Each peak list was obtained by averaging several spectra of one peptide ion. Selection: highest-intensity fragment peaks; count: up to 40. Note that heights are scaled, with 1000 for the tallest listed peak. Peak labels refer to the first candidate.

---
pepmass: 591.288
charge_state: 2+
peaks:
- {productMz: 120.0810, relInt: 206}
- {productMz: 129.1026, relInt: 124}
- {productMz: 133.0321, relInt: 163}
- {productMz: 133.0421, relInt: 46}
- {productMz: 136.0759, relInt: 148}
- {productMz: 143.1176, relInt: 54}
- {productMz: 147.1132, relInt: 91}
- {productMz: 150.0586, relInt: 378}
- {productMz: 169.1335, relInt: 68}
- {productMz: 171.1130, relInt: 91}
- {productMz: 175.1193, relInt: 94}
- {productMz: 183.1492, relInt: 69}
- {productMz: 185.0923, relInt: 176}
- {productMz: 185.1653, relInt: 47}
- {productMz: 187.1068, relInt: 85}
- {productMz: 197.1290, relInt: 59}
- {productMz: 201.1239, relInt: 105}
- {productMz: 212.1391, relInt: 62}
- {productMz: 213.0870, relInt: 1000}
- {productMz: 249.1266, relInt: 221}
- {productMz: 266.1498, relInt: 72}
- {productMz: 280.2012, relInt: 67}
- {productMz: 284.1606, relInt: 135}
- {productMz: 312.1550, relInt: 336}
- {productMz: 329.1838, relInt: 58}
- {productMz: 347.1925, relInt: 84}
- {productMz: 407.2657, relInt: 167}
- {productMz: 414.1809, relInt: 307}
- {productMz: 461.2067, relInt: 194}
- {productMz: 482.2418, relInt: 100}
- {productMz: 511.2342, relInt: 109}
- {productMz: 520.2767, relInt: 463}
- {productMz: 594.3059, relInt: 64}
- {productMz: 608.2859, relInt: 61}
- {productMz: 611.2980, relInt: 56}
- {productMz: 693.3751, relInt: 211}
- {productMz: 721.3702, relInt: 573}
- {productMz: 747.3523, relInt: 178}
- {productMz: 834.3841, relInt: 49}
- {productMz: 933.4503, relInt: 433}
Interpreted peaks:
150.0586,y1+ +M
249.1266,y2+ +V
461.2067,y4+ +PD
197.1290,b2+ +VP
414.1809,b4+ +GC(cam)
511.2342,b5+ +P
608.2859,b6+ +P
721.3702,b7+ +I
933.4503,b9+ +PD
169.1335,a2+
693.3751,a7+
312.1550,internal-PDV
520.2767,internal-PPIPD
133.0421,immonium C(cam)
First choice: VPGC(cam)PPIPDVM (confidence 0.99)
Modified residues: carbamidomethylation on C4
Intensity explained: 49%
Bond coverage: 7 of 10
Protein: Hydrogenase-1 small chain (hyaA, P69739)
Residues the ladder does not order: V1-P2, G3-C4, P8-D9

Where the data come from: In terms of species, the sample is from Escherichia coli. Precursors were fragmented using HCD.